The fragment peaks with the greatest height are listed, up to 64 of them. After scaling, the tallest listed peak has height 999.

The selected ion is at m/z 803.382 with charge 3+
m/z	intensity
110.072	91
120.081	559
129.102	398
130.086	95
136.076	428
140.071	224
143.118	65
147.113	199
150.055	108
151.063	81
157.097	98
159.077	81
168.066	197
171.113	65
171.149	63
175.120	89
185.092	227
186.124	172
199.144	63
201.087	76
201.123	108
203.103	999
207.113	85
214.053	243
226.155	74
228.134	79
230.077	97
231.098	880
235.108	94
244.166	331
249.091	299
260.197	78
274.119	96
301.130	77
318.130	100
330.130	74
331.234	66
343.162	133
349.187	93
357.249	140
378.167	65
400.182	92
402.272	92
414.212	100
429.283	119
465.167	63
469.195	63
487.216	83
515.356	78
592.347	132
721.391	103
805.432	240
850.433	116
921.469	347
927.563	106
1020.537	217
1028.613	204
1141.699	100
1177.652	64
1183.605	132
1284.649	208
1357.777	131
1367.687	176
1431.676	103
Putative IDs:
* TEFSGLNDIM[Oxidation]TYVAEEYGKPK, probability 99%
Chemical formula: C107H162N24O37S
Calculated monoisotopic mass: 2407.1253 Da
Explained intensity: 67%
Bonds covered: 13 of 20
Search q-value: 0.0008
Measured neutral mass: 2407.124 Da
Order not fixed by the main ion series: T1-E2, S4-I9, G18-K19
Fragment annotation: {"y1": 147.113, "y2": 244.166, "y4": 429.283, "y5": 592.347, "y6": 721.391, "y7": 850.433, "y8": 921.469, "y9": 1020.537, "y10": 1183.605, "y11": 1284.649, "y12": 1431.676, "b2": 231.098, "b3": 378.167, "y1-H2O": 129.102, "y1-NH3": 130.086, "y2-H2O": 226.155, "y12-CH4SO": 1367.687, "a2": 203.103, "int(GL-CO)": 143.118, "int(GL)": 171.113, "int(GK)": 186.124, "int(AE)": 201.087, "int(FS-CO)": 207.113, "int(LN)": 228.134, "int(ND)": 230.077, "int(FS)": 235.108, "int(M[Oxidation]T)": 249.091, "int(AEE)": 330.130, "int(LND)": 343.162, "int(YGK)": 349.187, "int(GLND)": 400.182, "imm. F": 120.081, "imm. Y": 136.076}

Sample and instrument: Species in the dataset: Spodoptera frugiperda and Trichoplusia ni. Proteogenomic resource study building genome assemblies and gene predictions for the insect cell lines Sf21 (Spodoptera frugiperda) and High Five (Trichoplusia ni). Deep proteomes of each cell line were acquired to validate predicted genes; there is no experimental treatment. Proteins were subjected to digestion with trypsin. These are deconvoluted peaks, so an ion of higher charge, the precursor included, can appear at its 1+ m/z.